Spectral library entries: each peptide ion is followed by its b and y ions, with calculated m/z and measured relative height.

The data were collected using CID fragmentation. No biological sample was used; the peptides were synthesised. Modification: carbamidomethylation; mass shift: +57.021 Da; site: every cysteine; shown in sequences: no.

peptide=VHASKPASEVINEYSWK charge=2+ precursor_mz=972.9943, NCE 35
<pre>
308.1717 (Intensität 7) (b3)
333.1921 (Intensität 2) (y2)
395.2037 (Intensität 6) (b4)
420.2242 (Intensität 3) (y3)
454.2352 (Intensität 1) (b9++)
503.7694 (Intensität 1) (b10++)
523.2987 (Intensität 11) (b5)
560.3115 (Intensität 1) (b11++)
583.2875 (Intensität 6) (y4)
584.2877 (Intensität 2) (y9++)
617.3329 (Intensität 1) (b12++)
620.3515 (Intensität 1) (b6)
627.8037 (Intensität 1) (y10++)
663.3223 (Intensität 1) (y11++)
681.8542 (Intensität 1) (b13++)
691.3886 (Intensität 2) (b7)
711.8486 (Intensität 2) (y12++)
712.3301 (Intensität 3) (y5)
763.3859 (Intensität 2) (b14++)
775.8961 (Intensität 2) (y13++)
778.4206 (Intensität 3) (b8)
806.9019 (Intensität 2) (b15++)
826.3730 (Intensität 11) (y6)
854.9307 (Intensität 21) (y15++)
899.9416 (Intensität 7) (b16++)
907.4632 (Intensität 5) (b9)
923.4601 (Intensität 11) (y16++)
939.4570 (Intensität 7) (y7)
1006.5316 (Intensität 3) (b10)
1038.5255 (Intensität 7) (y8)
1119.6157 (Intensität 8) (b11)
1167.5681 (Intensität 4) (y9)
1233.6586 (Intensität 2) (b12)
1254.6001 (Intensität 6) (y10)
1325.6372 (Intensität 3) (y11)
1362.7012 (Intensität 6) (b13)
1422.6899 (Intensität 100) (y12)
1525.7645 (Intensität 5) (b14)
1550.7849 (Intensität 5) (y13)
1612.7965 (Intensität 3) (b15)
1637.8170 (Intensität 10) (y14)
1708.8541 (Intensität 9) (y15)
1798.8759 (Intensität 1) (b16)
1845.9130 (Intensität 1) (y16)
</pre>

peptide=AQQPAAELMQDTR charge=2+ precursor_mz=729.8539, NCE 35
<pre>
276.1666 (Intensität 8) (y2)
328.1616 (Intensität 17) (b3)
382.1920 (Intensität 1) (y6++)
391.1936 (Intensität 6) (y3)
425.2143 (Intensität 1) (b4)
482.2318 (Intensität 5) (y8++)
496.2514 (Intensität 10) (b5)
519.2521 (Intensität 11) (y4)
566.2768 (Intensität 10) (y10++)
567.2885 (Intensität 17) (b6)
630.3061 (Intensität 29) (y11++)
650.2927 (Intensität 16) (y5)
694.3354 (Intensität 7) (y12++)
696.3311 (Intensität 8) (b7)
763.3767 (Intensität 16) (y6)
809.4152 (Intensität 8) (b8)
892.4193 (Intensität 15) (y7)
940.4557 (Intensität 7) (b9)
963.4564 (Intensität 10) (y8)
1034.4935 (Intensität 4) (y9)
1068.5143 (Intensität 5) (b10)
1131.5463 (Intensität 100) (y10)
1183.5413 (Intensität 9) (b11)
1259.6049 (Intensität 13) (y11)
1284.5889 (Intensität 2) (b12)
</pre>

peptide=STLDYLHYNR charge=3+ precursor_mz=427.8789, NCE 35
<pre>
145.0846 (Intensität 1) (y2++)
175.1190 (Intensität 1) (y1)
189.0870 (Intensität 11) (b2)
289.1619 (Intensität 1) (y2)
295.1457 (Intensität 4) (y4++)
302.1711 (Intensität 1) (b3)
351.6877 (Intensität 2) (y5++)
417.1980 (Intensität 2) (b4)
433.2194 (Intensität 7) (y6++)
452.2252 (Intensität 5) (y3)
490.7329 (Intensität 21) (y7++)
497.2375 (Intensität 1) (b8++)
547.2749 (Intensität 100) (y8++)
554.2589 (Intensität 1) (b9++)
580.2613 (Intensität 1) (b5)
589.2841 (Intensität 4) (y4)
597.7988 (Intensität 6) (y9++)
693.3454 (Intensität 1) (b6)
702.3682 (Intensität 1) (y5)
830.4043 (Intensität 1) (b7)
865.4315 (Intensität 1) (y6)
980.4584 (Intensität 1) (y7)
</pre>

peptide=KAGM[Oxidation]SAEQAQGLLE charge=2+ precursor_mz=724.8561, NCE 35
<pre>
257.1608 (Intensität 1) (b3)
261.1445 (Intensität 16) (y2)
346.1576 (Intensität 1) (b7++)
374.2286 (Intensität 23) (y3)
404.1962 (Intensität 3) (b4)
410.1869 (Intensität 1) (b8++)
431.2500 (Intensität 6) (y4)
445.7055 (Intensität 1) (b9++)
491.2282 (Intensität 2) (b5)
509.7347 (Intensität 1) (b10++)
538.2455 (Intensität 5) (b11++)
559.3086 (Intensität 10) (y5)
562.2654 (Intensität 9) (b6)
594.7875 (Intensität 29) (b12++)
630.3457 (Intensität 7) (y6)
651.3295 (Intensität 100) (b13++)
691.3079 (Intensität 11) (b7)
758.4043 (Intensität 5) (y7)
819.3665 (Intensität 10) (b8)
887.4469 (Intensität 4) (y8)
890.4036 (Intensität 20) (b9)
958.4840 (Intensität 1) (y9)
1018.4622 (Intensität 26) (b10)
1045.5160 (Intensität 2) (y10)
1075.4836 (Intensität 40) (b11)
1188.5677 (Intensität 45) (b12)
1192.5514 (Intensität 1) (y11)
1249.5729 (Intensität 2) (y12)
1301.6519 (Intensität 1) (b13)
1320.6100 (Intensität 1) (y13)
</pre>

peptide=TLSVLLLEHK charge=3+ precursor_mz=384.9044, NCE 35
<pre>
142.5895 (Intensität 5) (y2++)
147.1128 (Intensität 2) (y1)
215.1390 (Intensität 92) (b2)
263.6528 (Intensität 11) (y4++)
284.1717 (Intensität 7) (y2)
302.1711 (Intensität 2) (b3)
320.1949 (Intensität 9) (y5++)
376.7369 (Intensität 18) (y6++)
401.2395 (Intensität 2) (b4)
413.2143 (Intensität 16) (y3)
426.2711 (Intensität 15) (y7++)
503.8002 (Intensität 2) (b9++)
514.3235 (Intensität 6) (b5)
526.2984 (Intensität 100) (y4)
526.3292 (Intensität 100) (y9++)
627.4076 (Intensität 4) (b6)
639.3824 (Intensität 10) (y5)
740.4916 (Intensität 1) (b7)
752.4665 (Intensität 11) (y6)
851.5349 (Intensität 1) (y7)
938.5670 (Intensität 1) (y8)
</pre>

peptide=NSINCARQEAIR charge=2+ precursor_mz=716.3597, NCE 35
<pre>
202.0822 (Intensität 1) (b2)
288.2030 (Intensität 7) (y2)
315.1663 (Intensität 22) (b3)
359.2401 (Intensität 73) (y3)
422.2434 (Intensität 5) (y7++)
429.2092 (Intensität 7) (b4)
488.2827 (Intensität 18) (y4)
502.2587 (Intensität 12) (y8++)
537.2433 (Intensität 9) (b9++)
559.2802 (Intensität 16) (y9++)
572.7618 (Intensität 13) (b10++)
589.2399 (Intensität 6) (b5)
615.8222 (Intensität 14) (y10++)
616.3413 (Intensität 52) (y5)
629.3038 (Intensität 5) (b11++)
659.3383 (Intensität 20) (y11++)
660.2770 (Intensität 5) (b6)
772.4424 (Intensität 3) (y6)
816.3781 (Intensität 22) (b7)
843.4796 (Intensität 7) (y7)
944.4366 (Intensität 19) (b8)
1003.5102 (Intensität 2) (y8)
1073.4792 (Intensität 100) (b9)
1117.5531 (Intensität 4) (y9)
1144.5164 (Intensität 36) (b10)
1230.6372 (Intensität 15) (y10)
1257.6005 (Intensität 90) (b11)
</pre>

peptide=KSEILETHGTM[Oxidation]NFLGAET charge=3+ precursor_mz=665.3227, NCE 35
<pre>
216.1343 (Intensität 1) (b2)
229.6341 (Intensität 1) (b4++)
249.1081 (Intensität 3) (y2)
286.1761 (Intensität 1) (b5++)
320.1452 (Intensität 1) (y3)
345.1768 (Intensität 1) (b3)
350.6974 (Intensität 1) (b6++)
377.1667 (Intensität 2) (y4)
401.2213 (Intensität 1) (b7++)
458.2609 (Intensität 1) (b4)
469.7507 (Intensität 3) (b8++)
490.2508 (Intensität 3) (y5)
498.2614 (Intensität 1) (b9++)
548.7853 (Intensität 2) (b10++)
571.3450 (Intensität 3) (b5)
597.2664 (Intensität 3) (y11++)
622.3030 (Intensität 3) (b11++)
637.3192 (Intensität 4) (y6)
679.3245 (Intensität 4) (b12++)
700.3876 (Intensität 6) (b6)
712.3115 (Intensität 1) (y13++)
751.3621 (Intensität 2) (y7)
752.8586 (Intensität 19) (b13++)
801.4352 (Intensität 4) (b7)
809.4007 (Intensität 57) (b14++)
825.3956 (Intensität 1) (y15++)
837.9114 (Intensität 35) (b15++)
873.4300 (Intensität 100) (b16++)
889.9169 (Intensität 1) (y16++)
898.3975 (Intensität 1) (y8)
933.4329 (Intensität 4) (y17++)
937.9513 (Intensität 84) (b17++)
938.4942 (Intensität 84) (b8)
995.5156 (Intensität 1) (b9)
999.4452 (Intensität 1) (y9)
1056.4667 (Intensität 1) (y10)
1193.5255 (Intensität 1) (y11)
1243.5988 (Intensität 1) (b11)
1617.7941 (Intensität 1) (b14)
</pre>

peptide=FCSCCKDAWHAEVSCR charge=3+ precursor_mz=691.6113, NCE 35
<pre>
261.1287 (Intensität 1) (y4++)
308.1064 (Intensität 9) (b2)
325.6500 (Intensität 1) (y5++)
335.1496 (Intensität 2) (y2)
361.1685 (Intensität 1) (y6++)
395.1384 (Intensität 5) (b3)
422.1509 (Intensität 9) (b6++)
422.1816 (Intensität 9) (y3)
429.6980 (Intensität 33) (y7++)
479.6644 (Intensität 1) (b7++)
515.1830 (Intensität 2) (b8++)
521.2501 (Intensität 21) (y4)
522.7376 (Intensität 7) (y8++)
555.1690 (Intensität 2) (b4)
558.2562 (Intensität 31) (y9++)
608.2227 (Intensität 3) (b9++)
615.7697 (Intensität 6) (y10++)
650.2927 (Intensität 42) (y5)
676.7521 (Intensität 27) (b10++)
679.8171 (Intensität 18) (y11++)
712.2706 (Intensität 15) (b11++)
715.1996 (Intensität 2) (b5)
721.3298 (Intensität 65) (y6)
759.8325 (Intensität 8) (y12++)
776.7919 (Intensität 18) (b12++)
826.3262 (Intensität 8) (b13++)
839.8478 (Intensität 16) (y13++)
843.2946 (Intensität 5) (b6)
858.3887 (Intensität 16) (y7)
869.8422 (Intensität 3) (b14++)
883.3638 (Intensität 100) (y14++)
949.8575 (Intensität 2) (b15++)
958.3216 (Intensität 17) (b7)
963.3792 (Intensität 6) (y15++)
1029.3586 (Intensität 8) (b8)
1044.4680 (Intensität 4) (y8)
1115.5051 (Intensität 3) (y9)
1215.4380 (Intensität 13) (b9)
1230.5320 (Intensität 2) (y10)
1358.6270 (Intensität 1) (y11)
1518.6576 (Intensität 1) (y12)
</pre>

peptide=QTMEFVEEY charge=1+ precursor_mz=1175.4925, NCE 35
<pre>
361.1540 (Intensität 1) (b3)
440.1664 (Intensität 2) (y3)
490.1966 (Intensität 9) (b4)
539.2347 (Intensität 4) (y4)
637.2650 (Intensität 19) (b5)
686.3032 (Intensität 12) (y5)
736.3334 (Intensität 42) (b6)
815.3458 (Intensität 10) (y6)
865.3760 (Intensität 52) (b7)
946.3863 (Intensität 11) (y7)
994.4186 (Intensität 100) (b8)
1047.4340 (Intensität 1) (y8)
</pre>

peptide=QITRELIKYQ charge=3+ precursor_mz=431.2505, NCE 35
<pre>
147.0764 (Intensität 2) (y1)
242.1499 (Intensität 3) (b2)
250.1530 (Intensität 1) (b4++)
276.1630 (Intensität 10) (y4++)
310.1397 (Intensität 5) (y2)
314.6743 (Intensität 1) (b5++)
332.7050 (Intensität 3) (y5++)
343.1976 (Intensität 1) (b3)
371.2163 (Intensität 5) (b6++)
397.2263 (Intensität 1) (y6++)
427.7584 (Intensität 1) (b7++)
438.2347 (Intensität 14) (y3)
475.2769 (Intensität 9) (y7++)
525.8007 (Intensität 36) (y8++)
551.3188 (Intensität 100) (y4)
573.3375 (Intensität 3) (b9++)
582.3428 (Intensität 3) (y9++)
628.3413 (Intensität 1) (b5)
664.4028 (Intensität 3) (y5)
741.4254 (Intensität 1) (b6)
793.4454 (Intensität 1) (y6)
854.5094 (Intensität 1) (b7)
982.6044 (Intensität 1) (b8)
</pre>

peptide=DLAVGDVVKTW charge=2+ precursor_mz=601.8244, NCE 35
<pre>
205.0972 (Intensität 21) (y1)
229.1183 (Intensität 21) (b2)
300.1554 (Intensität 52) (b3)
306.1448 (Intensität 50) (y2)
399.2238 (Intensität 41) (b4)
434.2398 (Intensität 55) (y3)
449.2556 (Intensität 1) (b9++)
452.2504 (Intensität 4) (y8++)
456.2453 (Intensität 8) (b5)
487.7689 (Intensität 12) (y9++)
499.7795 (Intensität 5) (b10++)
533.3082 (Intensität 28) (y4)
544.3110 (Intensität 1) (y10++)
571.2722 (Intensität 9) (b6)
632.3766 (Intensität 9) (y5)
670.3406 (Intensität 30) (b7)
747.4036 (Intensität 13) (y6)
769.4091 (Intensität 68) (b8)
804.4250 (Intensität 100) (y7)
897.5040 (Intensität 42) (b9)
903.4935 (Intensität 33) (y8)
974.5306 (Intensität 11) (y9)
998.5517 (Intensität 56) (b10)
</pre>

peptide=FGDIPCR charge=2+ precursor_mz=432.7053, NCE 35
<pre>
175.1190 (Intensität 46) (y1)
205.0972 (Intensität 19) (b2)
273.1469 (Intensität 1) (y4++)
320.1241 (Intensität 100) (b3)
330.6603 (Intensität 1) (y5++)
335.1496 (Intensität 6) (y2)
359.1711 (Intensität 1) (y6++)
530.2609 (Intensität 3) (b5)
545.2864 (Intensität 34) (y4)
660.3134 (Intensität 53) (y5)
690.2916 (Intensität 3) (b6)
717.3348 (Intensität 20) (y6)
</pre>

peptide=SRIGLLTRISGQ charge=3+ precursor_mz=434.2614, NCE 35
<pre>
147.0764 (Intensität 8) (y1)
204.0979 (Intensität 20) (y2)
207.6266 (Intensität 1) (b4++)
244.1404 (Intensität 1) (b2)
264.1686 (Intensität 2) (b5++)
280.6612 (Intensität 1) (y5++)
291.1299 (Intensität 6) (y3)
320.7107 (Intensität 16) (b6++)
331.1850 (Intensität 7) (y6++)
357.2245 (Intensität 2) (b3)
371.2345 (Intensität 4) (b7++)
387.7271 (Intensität 8) (y7++)
404.2140 (Intensität 6) (y4)
444.2691 (Intensität 1) (y8++)
449.2851 (Intensität 16) (b8++)
472.7798 (Intensität 1) (y9++)
505.8271 (Intensität 30) (b9++)
527.3300 (Intensität 12) (b5)
529.3218 (Intensität 2) (y10++)
549.3431 (Intensität 100) (b10++)
560.3151 (Intensität 5) (y5)
577.8538 (Intensität 46) (b11++)
640.4141 (Intensität 5) (b6)
661.3628 (Intensität 17) (y6)
741.4617 (Intensität 1) (b7)
774.4468 (Intensität 1) (y7)
</pre>

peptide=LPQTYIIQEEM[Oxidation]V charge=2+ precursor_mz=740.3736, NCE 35
<pre>
211.1441 (Intensität 1) (b2)
265.1216 (Intensität 10) (y2)
339.2027 (Intensität 2) (b3)
394.1642 (Intensität 6) (y3)
440.2504 (Intensität 3) (b4)
523.2068 (Intensität 16) (y4)
603.3137 (Intensität 21) (b5)
651.2654 (Intensität 61) (y5)
716.3978 (Intensität 88) (b6)
764.3495 (Intensität 59) (y6)
829.4818 (Intensität 100) (b7)
877.4335 (Intensität 19) (y7)
957.5404 (Intensität 61) (b8)
1040.4968 (Intensität 5) (y8)
1086.5830 (Intensität 21) (b9)
1141.5446 (Intensität 4) (y9)
1215.6256 (Intensität 30) (b10)
1362.6610 (Intensität 4) (b11)
</pre>